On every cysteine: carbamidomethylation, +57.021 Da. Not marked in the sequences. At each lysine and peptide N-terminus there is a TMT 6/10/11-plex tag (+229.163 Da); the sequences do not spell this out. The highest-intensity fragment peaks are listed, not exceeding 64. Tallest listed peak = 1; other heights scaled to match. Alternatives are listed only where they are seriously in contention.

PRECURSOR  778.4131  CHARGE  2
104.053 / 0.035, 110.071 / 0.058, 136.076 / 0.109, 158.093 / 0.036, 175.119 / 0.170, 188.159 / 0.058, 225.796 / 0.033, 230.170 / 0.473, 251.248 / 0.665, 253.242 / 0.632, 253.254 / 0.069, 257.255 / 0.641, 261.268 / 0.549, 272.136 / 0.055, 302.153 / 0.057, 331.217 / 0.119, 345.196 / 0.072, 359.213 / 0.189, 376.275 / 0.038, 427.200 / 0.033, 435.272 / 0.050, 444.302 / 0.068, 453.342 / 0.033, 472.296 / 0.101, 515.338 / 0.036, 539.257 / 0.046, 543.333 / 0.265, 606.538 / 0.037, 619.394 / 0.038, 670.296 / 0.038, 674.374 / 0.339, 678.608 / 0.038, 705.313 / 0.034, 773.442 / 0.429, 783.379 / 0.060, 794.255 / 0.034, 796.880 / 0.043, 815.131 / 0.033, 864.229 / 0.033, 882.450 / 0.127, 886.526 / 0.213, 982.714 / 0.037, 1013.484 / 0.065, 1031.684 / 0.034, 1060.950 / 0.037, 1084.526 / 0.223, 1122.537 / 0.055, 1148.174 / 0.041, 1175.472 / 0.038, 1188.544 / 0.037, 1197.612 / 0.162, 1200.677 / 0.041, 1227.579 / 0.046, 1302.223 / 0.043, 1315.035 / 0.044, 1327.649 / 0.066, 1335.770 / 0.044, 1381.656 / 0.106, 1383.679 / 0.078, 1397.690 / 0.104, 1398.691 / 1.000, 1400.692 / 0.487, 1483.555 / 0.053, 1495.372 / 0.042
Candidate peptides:
* ELAMVLMSYNR (confidence 99%)
Modifications: only the fixed ones | Molecular formula: C65[13C]4H115N16[15N]O19S2 | Monoisotopic mass: 1554.8101 Da | Precursor error: +1.0 ppm | Cleavages seen: 8 of 10 | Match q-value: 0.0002 | From protein: EF-hand domain-containing protein (MGAL_10B008306, A0A8B6GEP1) | Species: Mytilus galloprovincialis | Measured neutral mass: 1554.812 Da | Order not shown by the fragments: S8-N10
Assignments:
  230.17 tag ion
  773.44 b5
  674.37 b4
  543.33 b3
  1084.53 y9
  886.53 b6
  359.21 b1
  175.12 y1
  1197.61 y10
  882.45 y7
  331.22 a1
  136.08 immonium Y
  472.30 b2
  444.30 a2
  1013.48 y8
  783.38 y6
  302.15 int AMV
  272.14 y2-NH3
  539.26 y4
  670.30 y5
  515.34 a3
  158.09 y1-NH3
  104.05 immonium M

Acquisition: The sample analysed here came from Mytilus galloprovincialis. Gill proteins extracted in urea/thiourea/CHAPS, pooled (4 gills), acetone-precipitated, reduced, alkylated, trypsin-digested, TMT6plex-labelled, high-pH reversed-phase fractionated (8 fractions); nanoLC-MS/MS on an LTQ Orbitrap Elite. Sample details: run type: fraction series; material: gills; mixed conditions: control, solvent control (acetone) and TDCPP 10 µg/L at 7 and 28 days; extract: high pH reversed-phase peptide fraction; fraction: fraction 7. The protease used was trypsin. The spectra were recorded on LTQ Orbitrap Elite.